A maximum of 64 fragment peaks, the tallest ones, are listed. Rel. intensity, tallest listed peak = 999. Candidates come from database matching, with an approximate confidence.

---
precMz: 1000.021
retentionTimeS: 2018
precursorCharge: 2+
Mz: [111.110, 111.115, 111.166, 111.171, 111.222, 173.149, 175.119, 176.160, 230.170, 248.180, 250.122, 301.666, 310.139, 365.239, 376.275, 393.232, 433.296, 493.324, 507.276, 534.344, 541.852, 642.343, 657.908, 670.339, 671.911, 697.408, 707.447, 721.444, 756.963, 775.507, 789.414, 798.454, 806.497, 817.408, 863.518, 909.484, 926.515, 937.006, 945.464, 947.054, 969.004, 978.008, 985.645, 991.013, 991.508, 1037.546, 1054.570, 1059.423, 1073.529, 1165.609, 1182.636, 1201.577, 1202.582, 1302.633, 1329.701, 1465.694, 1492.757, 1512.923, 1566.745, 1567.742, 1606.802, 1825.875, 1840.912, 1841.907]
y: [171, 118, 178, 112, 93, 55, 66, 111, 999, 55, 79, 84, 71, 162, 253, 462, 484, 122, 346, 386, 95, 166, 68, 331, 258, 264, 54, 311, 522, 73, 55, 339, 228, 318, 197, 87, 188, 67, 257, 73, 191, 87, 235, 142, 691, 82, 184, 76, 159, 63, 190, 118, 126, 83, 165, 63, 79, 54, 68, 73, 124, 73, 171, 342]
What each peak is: y1 +K(tmt) (376.28), y2 +G (433.30), y3 +T (534.34), y4 +Y (697.41), y5 +T (798.45), y6 +Q (926.52), y7 +Q (1054.57), y8 +Q (1182.64), y9 +F (1329.70), y10 +Y (1492.76), y11 +N (1606.80), b1 +(tmt)-Y (393.23), b2 +N (507.28), b3 +Y (670.34), b4 +F (817.41), b5 +Q (945.46), b6 +Q (1073.53), b7 +Q (1201.58), b8 +T (1302.63), b9 +Y (1465.69), b10 +T (1566.75), y6-17 (909.48), y7-17 (1037.55), y8-17 (1165.61), a1 (365.24), a3 (642.34), a4 (789.41), p-18(2+) (991.01), p-17(2+) (991.51), cleaved tag (230.17), b7+i (1202.58), b10+i (1567.74)
Suggested sequence: (tmt)-YNYFQQQTYTGK(tmt), probability 0.99
Mods: a TMT 6/10/11-plex tag on the N-terminus and a TMT 6/10/11-plex tag on K12
Elemental formula: C87[13C]8H137N19[15N]2O26
Monoisotopic mass: 1998.0253 Da
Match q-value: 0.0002
Precursor neutral mass: 1998.027 Da
Order taken from the database: none

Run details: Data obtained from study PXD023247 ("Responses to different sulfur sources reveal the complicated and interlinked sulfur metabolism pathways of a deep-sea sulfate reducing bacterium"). This one is from Oceanidesulfovibrio marinus. Sample conditions: run type: fraction series; strain: CS1; material: cells. The digest was prepared with trypsin. Peptides were fragmented with HCD and the spectra were recorded on Q Exactive Plus.